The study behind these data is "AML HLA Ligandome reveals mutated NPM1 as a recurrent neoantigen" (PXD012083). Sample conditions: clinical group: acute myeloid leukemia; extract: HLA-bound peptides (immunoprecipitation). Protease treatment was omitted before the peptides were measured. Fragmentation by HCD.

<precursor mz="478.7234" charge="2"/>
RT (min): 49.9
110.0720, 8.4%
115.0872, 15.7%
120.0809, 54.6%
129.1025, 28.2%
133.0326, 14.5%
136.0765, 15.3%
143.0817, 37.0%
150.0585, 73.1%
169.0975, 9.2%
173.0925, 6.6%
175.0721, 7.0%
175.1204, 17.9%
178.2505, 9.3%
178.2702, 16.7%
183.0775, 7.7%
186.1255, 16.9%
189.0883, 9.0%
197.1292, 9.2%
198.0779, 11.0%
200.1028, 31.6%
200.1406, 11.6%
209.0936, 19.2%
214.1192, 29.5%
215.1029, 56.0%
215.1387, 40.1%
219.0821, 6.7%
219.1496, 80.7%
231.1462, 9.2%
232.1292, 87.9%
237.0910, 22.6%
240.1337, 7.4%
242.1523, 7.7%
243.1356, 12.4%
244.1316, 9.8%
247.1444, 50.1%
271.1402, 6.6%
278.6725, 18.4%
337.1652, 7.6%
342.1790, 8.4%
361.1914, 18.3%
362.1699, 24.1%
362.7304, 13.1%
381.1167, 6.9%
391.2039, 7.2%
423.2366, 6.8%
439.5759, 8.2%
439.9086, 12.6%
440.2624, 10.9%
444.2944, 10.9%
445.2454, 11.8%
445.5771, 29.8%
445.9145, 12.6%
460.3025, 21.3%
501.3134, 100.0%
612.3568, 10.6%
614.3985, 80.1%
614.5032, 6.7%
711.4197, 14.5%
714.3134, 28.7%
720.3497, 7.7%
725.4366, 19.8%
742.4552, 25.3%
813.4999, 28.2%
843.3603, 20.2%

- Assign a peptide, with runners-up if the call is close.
  LEKDFSSM [strong, 90%]

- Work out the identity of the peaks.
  [(150.0585, "y1"), (120.0809, "imm. F"), (215.1387, "a2"), (714.3134, "y6"), (237.0910, "y2"), (843.3603, "y7"), (243.1356, "b2"), (720.3497, "b6"), (219.0821, "y2-H2O")]

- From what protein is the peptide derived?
  Large ribosomal subunit protein uL3 (RPL3, P39023), residues 146 to 153.

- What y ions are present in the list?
  y1, y2, y6 and y7.

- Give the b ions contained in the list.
  b2 and b6.